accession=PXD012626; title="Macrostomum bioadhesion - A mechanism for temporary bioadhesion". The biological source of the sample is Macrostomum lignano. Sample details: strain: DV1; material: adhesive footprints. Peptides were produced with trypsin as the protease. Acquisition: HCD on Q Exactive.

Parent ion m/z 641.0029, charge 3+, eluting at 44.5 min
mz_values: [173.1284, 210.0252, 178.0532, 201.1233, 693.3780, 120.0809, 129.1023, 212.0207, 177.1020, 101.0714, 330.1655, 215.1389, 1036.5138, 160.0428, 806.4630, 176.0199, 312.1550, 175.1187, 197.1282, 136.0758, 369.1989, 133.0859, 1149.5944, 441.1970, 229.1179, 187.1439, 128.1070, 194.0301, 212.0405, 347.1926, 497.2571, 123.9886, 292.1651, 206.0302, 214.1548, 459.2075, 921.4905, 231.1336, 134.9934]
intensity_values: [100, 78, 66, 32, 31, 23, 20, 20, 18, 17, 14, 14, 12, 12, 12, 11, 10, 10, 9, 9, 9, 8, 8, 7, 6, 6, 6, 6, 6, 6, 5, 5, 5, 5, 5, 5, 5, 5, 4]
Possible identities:
1. TVELDTLLDDLPVQH[+57.0215]R [90%]
Formula: C83H137N23O29
Theoretical neutral mass: 1919.9953 Da
Precursor mass error: -4.4 ppm
Explained intensity: 51%
Measured neutral mass: 1919.987 Da
Residues whose order the peaks leave open: T1-V2, L4-L7, P12-V13
Marked peaks: 101.0714 = immonium Q, 173.1284 = a2, 175.1187 = y1, 187.1439 = TL-28 internal, 197.1282 = PV internal, 201.1233 = b2, 215.1389 = TL internal, 229.1179 = VE internal, 312.1550 = b3-18, 330.1655 = b3, 347.1926 = y5^2, 369.1989 = y2, 441.1970 = DDLP internal, 459.2075 = ELDT internal, 497.2571 = y3, 693.3780 = y5, 806.4630 = y6, 921.4905 = y7, 1036.5138 = y8, 1149.5944 = y9